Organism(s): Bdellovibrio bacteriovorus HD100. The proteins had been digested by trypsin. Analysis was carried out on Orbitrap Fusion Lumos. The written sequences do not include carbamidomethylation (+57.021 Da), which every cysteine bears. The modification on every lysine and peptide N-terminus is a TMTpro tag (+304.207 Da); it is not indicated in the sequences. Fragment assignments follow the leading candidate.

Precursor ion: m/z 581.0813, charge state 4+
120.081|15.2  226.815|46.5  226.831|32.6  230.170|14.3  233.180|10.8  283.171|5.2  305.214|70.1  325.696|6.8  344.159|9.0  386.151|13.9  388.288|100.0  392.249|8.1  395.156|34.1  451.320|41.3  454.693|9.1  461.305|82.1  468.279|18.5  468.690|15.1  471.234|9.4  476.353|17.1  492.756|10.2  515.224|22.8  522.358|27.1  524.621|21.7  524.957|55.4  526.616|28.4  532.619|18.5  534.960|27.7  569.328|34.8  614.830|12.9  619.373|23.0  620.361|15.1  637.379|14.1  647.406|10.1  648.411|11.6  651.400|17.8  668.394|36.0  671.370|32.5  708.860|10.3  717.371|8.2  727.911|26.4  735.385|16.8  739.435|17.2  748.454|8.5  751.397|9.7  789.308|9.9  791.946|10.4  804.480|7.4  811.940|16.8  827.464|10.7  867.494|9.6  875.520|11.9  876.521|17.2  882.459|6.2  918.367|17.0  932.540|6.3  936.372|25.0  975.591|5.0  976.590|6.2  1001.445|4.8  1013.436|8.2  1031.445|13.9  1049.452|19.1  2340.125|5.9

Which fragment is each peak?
{"y1": 451.320, "y7^2": 614.830, "y8^2": 671.370, "y9^2": 727.911, "y10^2": 791.946, "y11^2": 827.464, "b1": 468.279, "b2": 569.328, "b3": 668.394, "b4": 739.435, "b5": 867.494, "b11^2": 811.940, "immonium F": 120.081, "whole tag": 305.214}

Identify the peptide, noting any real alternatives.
{"YTVAQLLEREDFTK": 0.99}
Likely also present: LM[Oxidation]DAVTYYLPSPAEK [z=4] - y3 651.400, y4 748.454, b4 751.397, y6 932.540